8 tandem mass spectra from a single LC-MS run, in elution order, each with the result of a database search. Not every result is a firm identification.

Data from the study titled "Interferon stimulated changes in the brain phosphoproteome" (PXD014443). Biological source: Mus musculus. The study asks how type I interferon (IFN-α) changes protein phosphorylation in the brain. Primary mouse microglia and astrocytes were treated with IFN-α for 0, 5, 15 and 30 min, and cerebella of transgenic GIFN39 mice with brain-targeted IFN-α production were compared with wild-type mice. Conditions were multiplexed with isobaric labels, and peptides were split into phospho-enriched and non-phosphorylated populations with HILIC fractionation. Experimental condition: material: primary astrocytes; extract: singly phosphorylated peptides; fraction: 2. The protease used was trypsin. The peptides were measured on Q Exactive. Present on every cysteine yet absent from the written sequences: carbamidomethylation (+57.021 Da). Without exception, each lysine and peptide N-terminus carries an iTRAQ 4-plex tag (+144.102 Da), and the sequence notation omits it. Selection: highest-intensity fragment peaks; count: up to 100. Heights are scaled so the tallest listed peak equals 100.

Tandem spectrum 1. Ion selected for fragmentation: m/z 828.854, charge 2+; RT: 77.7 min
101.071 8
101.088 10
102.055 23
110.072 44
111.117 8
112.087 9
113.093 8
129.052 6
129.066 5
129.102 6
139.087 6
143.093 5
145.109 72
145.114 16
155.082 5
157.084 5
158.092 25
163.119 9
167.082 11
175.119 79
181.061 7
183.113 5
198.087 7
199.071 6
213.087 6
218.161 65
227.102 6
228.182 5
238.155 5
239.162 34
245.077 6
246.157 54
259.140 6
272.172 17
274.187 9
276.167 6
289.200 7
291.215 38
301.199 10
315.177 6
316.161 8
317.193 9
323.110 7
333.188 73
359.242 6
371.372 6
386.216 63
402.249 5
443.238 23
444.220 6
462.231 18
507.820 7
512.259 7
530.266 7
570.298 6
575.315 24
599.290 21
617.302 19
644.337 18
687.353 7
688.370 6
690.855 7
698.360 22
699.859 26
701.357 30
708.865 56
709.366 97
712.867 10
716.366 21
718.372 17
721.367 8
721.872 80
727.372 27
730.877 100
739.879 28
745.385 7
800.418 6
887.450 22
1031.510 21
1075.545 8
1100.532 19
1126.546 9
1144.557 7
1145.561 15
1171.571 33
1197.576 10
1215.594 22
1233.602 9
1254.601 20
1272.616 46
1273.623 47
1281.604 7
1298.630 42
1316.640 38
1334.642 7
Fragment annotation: 175.119 -> y(1) | 333.188 -> y(3) | 145.109 -> cleaved tag | 218.161 -> a(1) | 386.216 -> b(3)-H3PO4 | 246.157 -> b(1) | 158.092 -> y(1)-NH3 | 575.315 -> y(5) | 443.238 -> b(4)-H3PO4 | 102.055 -> imm. E | 716.366 -> b(7)-H3PO4 | 617.302 -> b(6)-H3PO4 | 644.337 -> y(6)-H3PO4 | 462.231 -> y(4) | 317.193 -> b(2) | 112.087 -> imm. R-NH3 | 1075.545 -> y(11)-H3PO4 | 316.161 -> y(3)-NH3 | 530.266 -> b(5)-H3PO4 | 289.200 -> a(2) | 745.385 -> y(7)-H3PO4 | 444.220 -> y(4)-H2O | 276.167 -> y(2) | 259.140 -> y(2)-NH3 | 315.177 -> y(3)-H2O
Leading candidate: TAS[Phospho]GSSVTS[Phospho]LEGTR, fairly confident

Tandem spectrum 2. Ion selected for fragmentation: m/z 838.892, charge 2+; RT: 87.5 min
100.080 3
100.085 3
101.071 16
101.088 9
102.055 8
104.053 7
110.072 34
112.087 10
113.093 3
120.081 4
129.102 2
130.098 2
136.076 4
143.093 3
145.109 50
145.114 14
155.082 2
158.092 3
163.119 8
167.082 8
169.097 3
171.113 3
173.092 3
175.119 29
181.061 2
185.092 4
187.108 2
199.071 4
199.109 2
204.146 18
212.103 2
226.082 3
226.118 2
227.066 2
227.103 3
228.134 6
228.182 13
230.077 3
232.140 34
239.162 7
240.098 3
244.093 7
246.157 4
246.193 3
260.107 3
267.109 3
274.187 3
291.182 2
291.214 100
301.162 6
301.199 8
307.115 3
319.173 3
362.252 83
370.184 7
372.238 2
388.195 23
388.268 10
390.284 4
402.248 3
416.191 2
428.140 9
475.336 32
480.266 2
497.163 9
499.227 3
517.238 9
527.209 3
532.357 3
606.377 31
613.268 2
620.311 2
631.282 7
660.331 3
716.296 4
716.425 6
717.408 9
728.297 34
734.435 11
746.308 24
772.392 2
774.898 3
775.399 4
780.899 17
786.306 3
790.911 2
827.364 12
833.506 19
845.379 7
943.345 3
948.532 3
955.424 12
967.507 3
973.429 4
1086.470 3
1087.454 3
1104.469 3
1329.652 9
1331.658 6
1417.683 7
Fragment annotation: 291.214 -> y(1) | 362.252 -> y(2) | 145.109 -> cleaved tag | 232.140 -> b(1) | 475.336 -> y(3) | 606.377 -> y(4) | 746.308 -> b(6)-H3PO4 | 388.195 -> b(3)-H3PO4 | 833.506 -> y(6) | 204.146 -> a(1) | 101.071 -> imm. Q | 734.435 -> y(5) | 717.408 -> y(5)-NH3 | 517.238 -> b(4)-H3PO4 | 102.055 -> imm. E | 244.093 -> EN internal | 104.053 -> imm. M | 631.282 -> b(5)-H3PO4 | 845.379 -> b(7)-H3PO4 | 301.162 -> b(2)-H2O | 228.134 -> VQ internal | 973.429 -> b(8)-H3PO4 | 260.107 -> QM internal | 319.173 -> b(2) | 1104.469 -> b(9)-H3PO4 | 948.532 -> y(7) | 274.187 -> y(1)-NH3 | 943.345 -> b(7) | 226.082 -> EN-H2O internal | 230.077 -> ND internal | 291.182 -> a(2)
Leading candidate: SSS[Phospho]ENDVQMLAK, fairly confident

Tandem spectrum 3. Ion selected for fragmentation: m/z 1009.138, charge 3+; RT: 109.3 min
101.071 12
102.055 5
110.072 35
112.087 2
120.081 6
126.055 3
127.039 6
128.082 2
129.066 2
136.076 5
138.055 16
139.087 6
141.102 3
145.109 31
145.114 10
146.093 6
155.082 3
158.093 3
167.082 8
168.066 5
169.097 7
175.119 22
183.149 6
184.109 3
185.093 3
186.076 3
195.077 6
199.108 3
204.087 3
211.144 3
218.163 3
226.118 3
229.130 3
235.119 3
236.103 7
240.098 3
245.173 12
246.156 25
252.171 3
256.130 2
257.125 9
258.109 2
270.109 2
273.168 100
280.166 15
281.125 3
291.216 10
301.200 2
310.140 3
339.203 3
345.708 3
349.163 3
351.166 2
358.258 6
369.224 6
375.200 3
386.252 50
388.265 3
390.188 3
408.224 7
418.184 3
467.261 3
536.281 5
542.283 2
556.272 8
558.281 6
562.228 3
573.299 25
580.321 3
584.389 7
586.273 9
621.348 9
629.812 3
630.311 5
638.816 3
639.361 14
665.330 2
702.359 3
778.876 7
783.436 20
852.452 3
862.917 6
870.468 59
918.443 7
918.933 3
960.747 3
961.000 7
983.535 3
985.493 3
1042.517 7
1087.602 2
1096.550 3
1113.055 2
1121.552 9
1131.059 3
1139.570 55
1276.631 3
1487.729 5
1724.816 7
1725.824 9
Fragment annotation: 273.168 -> b(1) | 870.468 -> y(8) | 1139.570 -> y(11) | 386.252 -> b(2) | 110.072 -> imm. H | 145.109 -> cleaved tag | 246.156 -> y(2) | 573.299 -> y(5) | 175.119 -> y(1) | 783.436 -> y(7) | 639.361 -> b(5)-H3PO4 | 101.071 -> imm. Q | 245.173 -> a(1) | 257.125 -> QQ internal | 1121.552 -> y(11)-H2O | 556.272 -> y(5)-NH3 | 167.082 -> PS-H2O internal | 778.876 -> y(15)-H3PO4++ | 169.097 -> PA internal | 1042.517 -> y(10) | 369.224 -> b(2)-NH3 | 862.917 -> y(17)-H3PO4++ | 358.258 -> a(2) | 183.149 -> IP-CO internal | 102.055 -> imm. E | 1487.729 -> y(14) | 211.144 -> IP internal | 199.108 -> PT internal | 467.261 -> PLQQ internal | 852.452 -> y(8)-H2O | 1276.631 -> y(12) | 985.493 -> y(9) | 158.093 -> y(1)-NH3 | 349.163 -> PNH internal | 141.102 -> PA-CO internal | 185.093 -> PS internal | 375.200 -> y(3) | 629.812 -> y(12)-H2O++ | 339.203 -> PLQ internal | 155.082 -> PG internal | 226.118 -> QP internal | 562.228 -> PSS[Phospho]PL internal | 229.130 -> y(2)-NH3 | 638.816 -> y(12)++ | 235.119 -> HP internal | 270.109 -> PGD internal | 112.087 -> imm. R-NH3
Leading candidate: QIPSS[Phospho]PLQQPAS[Phospho]PNHPGDSPLPTEAR, leaning; QIPS[Phospho]SPLQQPAS[Phospho]PNHPGDSPLPTEAR, doubtful
These differ only in where the modification sits.

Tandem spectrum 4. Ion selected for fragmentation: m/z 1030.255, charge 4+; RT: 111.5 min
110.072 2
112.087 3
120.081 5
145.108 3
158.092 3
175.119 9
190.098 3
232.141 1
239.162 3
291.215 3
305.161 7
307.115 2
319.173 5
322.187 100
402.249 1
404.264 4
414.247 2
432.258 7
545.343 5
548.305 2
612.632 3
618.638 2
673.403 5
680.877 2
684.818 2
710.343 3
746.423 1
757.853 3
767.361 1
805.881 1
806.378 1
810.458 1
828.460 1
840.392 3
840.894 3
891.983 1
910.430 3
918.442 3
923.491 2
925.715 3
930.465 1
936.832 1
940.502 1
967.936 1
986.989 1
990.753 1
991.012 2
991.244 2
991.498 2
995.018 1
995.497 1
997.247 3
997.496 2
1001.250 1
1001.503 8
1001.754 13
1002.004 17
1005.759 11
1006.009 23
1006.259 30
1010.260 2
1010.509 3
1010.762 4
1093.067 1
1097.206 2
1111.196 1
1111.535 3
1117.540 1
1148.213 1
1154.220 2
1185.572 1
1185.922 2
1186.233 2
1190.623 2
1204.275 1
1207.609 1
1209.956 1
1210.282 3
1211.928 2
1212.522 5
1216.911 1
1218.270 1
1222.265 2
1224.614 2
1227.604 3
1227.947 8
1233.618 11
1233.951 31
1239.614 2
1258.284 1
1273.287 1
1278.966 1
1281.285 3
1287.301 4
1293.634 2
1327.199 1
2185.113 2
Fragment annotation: 322.187 -> y(2) | 1006.259 -> precursor-H3PO4++++ 13C2 | 1006.009 -> precursor-H3PO4++++ 13C | 1005.759 -> precursor-H3PO4++++ | 175.119 -> y(1) | 432.258 -> b(3) | 305.161 -> y(2)-NH3 | 120.081 -> imm. F | 673.403 -> b(5) | 319.173 -> b(2) | 1212.522 -> y(12) | 545.343 -> b(4) | 404.264 -> a(3) | 840.894 -> y(16)-H3PO4++ 13C | 145.108 -> cleaved tag | 158.092 -> y(1)-NH3 | 112.087 -> imm. R-NH3 | 840.392 -> y(16)-H3PO4++ | 918.442 -> y(17)-H3PO4++ | 684.818 -> y(13)++ | 110.072 -> imm. H | 548.305 -> b(8)++ | 2185.113 -> b(18) | 680.877 -> b(11)-H2O++ | 414.247 -> b(3)-H2O | 806.378 -> y(15)++ 13C | 1093.067 -> b(18)++ | 232.141 -> b(1) | 891.983 -> b(14)++ | 810.458 -> b(6) | 805.881 -> y(15)++ | 746.423 -> b(12)++
Leading candidate: SSILQHERPVSIYQSSIDRS[Phospho]LERPSSSASMAGDFR, confident

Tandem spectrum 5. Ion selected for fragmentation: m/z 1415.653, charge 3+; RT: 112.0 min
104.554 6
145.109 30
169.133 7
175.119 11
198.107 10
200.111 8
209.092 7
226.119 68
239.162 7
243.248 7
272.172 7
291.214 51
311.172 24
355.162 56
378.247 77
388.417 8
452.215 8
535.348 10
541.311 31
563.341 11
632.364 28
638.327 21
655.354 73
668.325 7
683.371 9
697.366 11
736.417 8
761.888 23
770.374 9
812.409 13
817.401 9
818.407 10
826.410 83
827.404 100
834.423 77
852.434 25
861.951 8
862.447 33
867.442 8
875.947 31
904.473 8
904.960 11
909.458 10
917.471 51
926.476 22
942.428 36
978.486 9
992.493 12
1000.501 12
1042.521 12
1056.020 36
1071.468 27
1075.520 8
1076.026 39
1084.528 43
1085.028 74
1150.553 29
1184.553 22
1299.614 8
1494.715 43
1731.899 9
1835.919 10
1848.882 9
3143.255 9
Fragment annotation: 827.404 -> y(6) | 826.410 -> b(12)-H3PO4++ | 378.247 -> y(2) | 834.423 -> b(6)-H2O | 1085.028 -> b(17)-H3PO4++ 13C | 655.354 -> y(4) | 226.119 -> PQ internal | 355.162 -> PQE internal | 291.214 -> y(1) | 1084.528 -> b(17)-H3PO4++ | 1494.715 -> y(12) | 1056.020 -> b(16)-H3PO4++ | 942.428 -> y(7) | 541.311 -> y(3) | 875.947 -> b(13)-H3PO4++ | 145.109 -> cleaved tag | 632.364 -> b(4)-H2O | 1071.468 -> y(8) | 852.434 -> b(6) | 311.172 -> PVN internal | 761.888 -> b(11)-H3PO4++ | 1184.553 -> y(9) | 926.476 -> b(14)-H3PO4++ | 638.327 -> y(4)-NH3 | 992.493 -> b(8)-H3PO4 | 697.366 -> b(10)-H3PO4++ | 563.341 -> b(3) | 535.348 -> a(3) | 909.458 -> b(7) | 770.374 -> y(5) | 452.215 -> PQEP internal | 668.325 -> PVNIED internal
Leading candidate: RYVSSDGT[Phospho]EKEEVTMQGMPQEPVNIEDGDNYSK, fairly confident

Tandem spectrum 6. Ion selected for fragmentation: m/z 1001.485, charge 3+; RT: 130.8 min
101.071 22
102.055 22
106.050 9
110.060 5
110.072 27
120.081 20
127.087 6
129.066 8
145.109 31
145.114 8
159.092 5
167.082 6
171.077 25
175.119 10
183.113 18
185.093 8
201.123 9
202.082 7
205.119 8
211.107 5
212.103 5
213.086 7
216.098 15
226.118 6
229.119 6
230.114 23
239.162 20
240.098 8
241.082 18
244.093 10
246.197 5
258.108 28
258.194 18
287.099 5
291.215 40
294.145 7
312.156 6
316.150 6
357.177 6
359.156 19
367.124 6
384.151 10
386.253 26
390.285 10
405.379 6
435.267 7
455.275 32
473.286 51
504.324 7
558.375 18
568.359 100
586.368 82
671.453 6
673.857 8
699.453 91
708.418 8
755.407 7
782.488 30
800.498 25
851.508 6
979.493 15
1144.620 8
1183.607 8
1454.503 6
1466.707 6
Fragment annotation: 568.359 -> b(4)-H2O | 699.453 -> b(5) | 586.368 -> b(4) | 473.286 -> b(3) | 455.275 -> b(3)-H2O | 145.109 -> cleaved tag | 782.488 -> b(6)-H2O | 258.108 -> QE internal | 386.253 -> b(2) | 800.498 -> b(6) | 230.114 -> TQ internal | 101.071 -> imm. Q | 102.055 -> imm. E | 359.156 -> TQE internal | 558.375 -> a(4) | 258.194 -> b(1) | 183.113 -> SL-H2O internal | 216.098 -> QS internal | 244.093 -> EN internal | 106.050 -> y(1) | 201.123 -> SL internal | 185.093 -> SP internal | 205.119 -> y(2) | 1183.607 -> y(11)-H2O | 240.098 -> QE-H2O internal | 202.082 -> NS internal | 167.082 -> SP-H2O internal | 229.119 -> EV internal | 316.150 -> y(3)-H2O | 357.177 -> QEV internal | 211.107 -> EV-H2O internal | 212.103 -> TQ-H2O internal
Leading candidate: LQSLLTS[Phospho]QENSSTTSPARNSLTQEVS, tentative; LQSLLTSQENSSTTSPARNS[Phospho]LTQEVS, doubtful; LQSLLTSQENSSTTS[Phospho]PARNSLTQEVS, doubtful; LQSLLTSQENSSTTSPARNSLT[Phospho]QEVS, doubtful
These differ only in where the modification sits.

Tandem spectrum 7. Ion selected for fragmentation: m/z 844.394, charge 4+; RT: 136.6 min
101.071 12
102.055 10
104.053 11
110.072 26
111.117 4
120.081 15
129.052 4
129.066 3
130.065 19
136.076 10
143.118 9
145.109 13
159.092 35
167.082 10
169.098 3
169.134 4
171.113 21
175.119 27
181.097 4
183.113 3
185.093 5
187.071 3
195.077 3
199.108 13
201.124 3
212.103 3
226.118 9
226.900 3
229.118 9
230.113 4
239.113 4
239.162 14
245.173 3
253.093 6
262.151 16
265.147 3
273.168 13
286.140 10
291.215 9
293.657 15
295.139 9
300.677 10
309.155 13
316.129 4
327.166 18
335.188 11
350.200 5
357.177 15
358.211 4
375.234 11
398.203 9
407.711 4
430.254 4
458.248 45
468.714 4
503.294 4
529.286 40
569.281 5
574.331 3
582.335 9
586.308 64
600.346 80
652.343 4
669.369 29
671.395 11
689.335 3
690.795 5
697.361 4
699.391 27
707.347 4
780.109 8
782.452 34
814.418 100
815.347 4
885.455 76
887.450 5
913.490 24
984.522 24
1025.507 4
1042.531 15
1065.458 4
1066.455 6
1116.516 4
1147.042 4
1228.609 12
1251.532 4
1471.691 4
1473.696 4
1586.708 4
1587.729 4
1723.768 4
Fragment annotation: 814.418 -> b(7) | 600.346 -> y(5) | 885.455 -> b(8) | 586.308 -> b(5) | 458.248 -> b(3) | 529.286 -> b(4) | 159.092 -> imm. W | 782.452 -> y(7)-H3PO4 | 669.369 -> y(6)-H3PO4 | 175.119 -> y(1) | 699.391 -> b(6) | 110.072 -> imm. H | 913.490 -> y(8)-H3PO4 | 984.522 -> b(9) | 171.113 -> GL internal | 327.166 -> PTQ internal | 262.151 -> y(2) | 1042.531 -> y(9)-H3PO4 | 357.177 -> AGLD internal | 199.108 -> PT internal | 309.155 -> PTQ-H2O internal | 273.168 -> b(1) | 145.109 -> cleaved tag | 101.071 -> imm. Q | 1228.609 -> y(10)-H3PO4 | 375.234 -> y(3) | 104.053 -> imm. M | 671.395 -> a(6) | 335.188 -> y(6)-H3PO4++ | 300.677 -> y(5)++ | 102.055 -> imm. E | 286.140 -> GLD internal | 229.118 -> LD internal | 582.335 -> y(5)-H2O | 143.118 -> GL-CO internal | 398.203 -> PTQA internal | 226.118 -> PQ internal | 253.093 -> HD internal | 569.281 -> b(5)-NH3 | 230.113 -> TQ internal | 1471.691 -> y(12)-H3PO4 | 181.097 -> PT-H2O internal | 1147.042 -> y(20)-H3PO4++ | 239.113 -> TH internal | 430.254 -> a(3) | 358.211 -> y(3)-NH3 | 316.129 -> EW internal | 503.294 -> y(4) | 212.103 -> TQ-H2O internal | 183.113 -> LS-H2O internal | 201.124 -> LS internal | 187.071 -> DA internal | 129.066 -> AG internal | 245.173 -> a(1)
Leading candidate: QGQAGLDAVPTQAATHDNEWEMLS[Phospho]PQLSR, confident

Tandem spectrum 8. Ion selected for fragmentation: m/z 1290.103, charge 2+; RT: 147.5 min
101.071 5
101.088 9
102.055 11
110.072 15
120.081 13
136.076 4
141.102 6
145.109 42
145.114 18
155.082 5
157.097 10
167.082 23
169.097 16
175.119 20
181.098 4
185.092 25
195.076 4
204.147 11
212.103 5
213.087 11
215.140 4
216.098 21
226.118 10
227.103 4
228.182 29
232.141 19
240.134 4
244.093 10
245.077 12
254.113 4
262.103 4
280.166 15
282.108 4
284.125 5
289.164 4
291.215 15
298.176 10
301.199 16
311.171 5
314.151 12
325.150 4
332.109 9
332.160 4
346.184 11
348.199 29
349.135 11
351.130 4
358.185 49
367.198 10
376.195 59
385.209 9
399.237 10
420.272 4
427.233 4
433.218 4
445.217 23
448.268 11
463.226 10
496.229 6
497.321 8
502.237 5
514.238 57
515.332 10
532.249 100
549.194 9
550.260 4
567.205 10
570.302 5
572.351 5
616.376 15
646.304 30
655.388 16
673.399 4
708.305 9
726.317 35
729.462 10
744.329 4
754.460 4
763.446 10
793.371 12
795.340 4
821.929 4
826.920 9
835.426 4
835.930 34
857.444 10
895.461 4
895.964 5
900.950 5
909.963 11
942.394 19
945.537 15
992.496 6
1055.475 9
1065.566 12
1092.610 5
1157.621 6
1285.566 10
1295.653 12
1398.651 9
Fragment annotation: 532.249 -> b(5)-H2O | 376.195 -> b(3) | 358.185 -> b(3)-H2O | 145.109 -> cleaved tag | 646.304 -> y(6) | 348.199 -> a(3) | 445.217 -> b(4)-H2O | 232.141 -> b(1) | 616.376 -> TELK internal | 280.166 -> PSI-H2O internal | 120.081 -> imm. F | 1065.566 -> y(8) | 314.151 -> FPS-H2O internal | 793.371 -> y(7) | 245.077 -> y(2)-NH3 | 102.055 -> imm. E | 204.147 -> a(1) | 349.135 -> y(3) | 515.332 -> ELK internal | 244.093 -> y(2)-H2O | 463.226 -> b(4) | 298.176 -> PSI internal | 385.209 -> PSIS internal | 332.109 -> y(3)-NH3 | 497.321 -> ELK-H2O internal | 101.071 -> imm. Q | 262.103 -> y(2) | 332.160 -> FPS internal | 289.164 -> b(2) | 550.260 -> b(5) | 744.329 -> b(7)-H2O
Leading candidate: SGSSSPDS[Phospho]EITELKFPSISQD, leaning; SGSSSPDSEIT[Phospho]ELKFPSISQD, doubtful; SGSSS[Phospho]PDSEITELKFPSISQD, doubtful
These differ only in where the modification sits.